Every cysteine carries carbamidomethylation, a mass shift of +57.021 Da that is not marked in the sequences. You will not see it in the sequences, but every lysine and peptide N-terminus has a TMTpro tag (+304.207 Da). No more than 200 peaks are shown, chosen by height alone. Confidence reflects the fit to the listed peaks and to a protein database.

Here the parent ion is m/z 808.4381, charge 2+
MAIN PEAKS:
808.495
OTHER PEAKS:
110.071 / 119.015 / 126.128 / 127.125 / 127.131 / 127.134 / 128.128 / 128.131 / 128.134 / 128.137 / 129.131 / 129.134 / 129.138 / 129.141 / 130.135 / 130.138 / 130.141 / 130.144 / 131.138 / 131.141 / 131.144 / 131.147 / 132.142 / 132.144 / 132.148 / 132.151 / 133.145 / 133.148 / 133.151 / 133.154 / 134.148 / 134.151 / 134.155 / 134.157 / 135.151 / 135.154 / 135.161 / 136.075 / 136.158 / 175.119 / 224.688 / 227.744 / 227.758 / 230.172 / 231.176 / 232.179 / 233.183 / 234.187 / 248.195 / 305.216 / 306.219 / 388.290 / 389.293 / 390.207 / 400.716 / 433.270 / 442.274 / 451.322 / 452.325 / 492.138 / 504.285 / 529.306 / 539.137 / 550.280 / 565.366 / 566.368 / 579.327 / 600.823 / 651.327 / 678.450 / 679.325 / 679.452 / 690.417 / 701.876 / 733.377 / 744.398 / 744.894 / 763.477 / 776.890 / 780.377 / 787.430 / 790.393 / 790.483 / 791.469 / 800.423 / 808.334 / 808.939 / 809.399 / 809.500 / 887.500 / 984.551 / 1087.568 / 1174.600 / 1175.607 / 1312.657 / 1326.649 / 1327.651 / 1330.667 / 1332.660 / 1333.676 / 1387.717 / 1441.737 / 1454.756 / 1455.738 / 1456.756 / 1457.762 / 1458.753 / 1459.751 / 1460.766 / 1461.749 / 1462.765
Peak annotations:
| m/z | ion |
|---|---|
| 175.119 | y1 +R |
| 390.207 | y3 +QS |
| 887.500 | y8 |
| 1087.568 | y10 +AE |
| 1174.600 | y11 +S |
| 442.274 | b1 +H |
| 529.306 | b2 +S |
| 800.423 | b5 +AEA |
| 984.551 | b7 +IA |
| 1441.737 | b11 |
| 110.071 | Imm-H |
| 305.216 | whole tag |
| 126.128 | reporter |
| 127.125 | reporter |
| 127.131 | reporter |
| 127.134 | reporter |
| 128.128 | reporter |
| 128.131 | reporter |
| 128.134 | reporter |
| 128.137 | reporter |
| 129.131 | reporter |
| 129.134 | reporter |
| 129.138 | reporter |
| 129.141 | reporter |
| 130.135 | reporter |
| 130.138 | reporter |
| 130.141 | reporter |
| 130.144 | reporter |
| 131.138 | reporter |
| 131.141 | reporter |
| 131.144 | reporter |
| 131.147 | reporter |
| 132.142 | reporter |
| 132.144 | reporter |
| 132.148 | reporter |
| 132.151 | reporter |
| 133.145 | reporter |
| 133.148 | reporter |
| 133.151 | reporter |
| 133.154 | reporter |
| 134.148 | reporter |
| 134.151 | reporter |
| 134.155 | reporter |
| 134.157 | reporter |
| 135.151 | reporter |
| 135.154 | reporter |
| 135.161 | reporter |
| 136.158 | reporter 13C |
| 306.219 | whole tag 13C |
| 1175.607 | y11 13C |
Best match: HSAEAIALEQSR
Estimated probability: 90%
PTMs: only the fixed ones
Theoretical neutral mass: 1614.8650 Da
Error: -2.1 ppm
Share of listed intensity explained: 62%
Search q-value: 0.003
Protein's organism: Homo sapiens
Neutral mass: 1614.862 Da

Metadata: The sample originates from Homo sapiens. Sample conditions: material: cells. The digesting enzyme was trypsin. These are HCD spectra.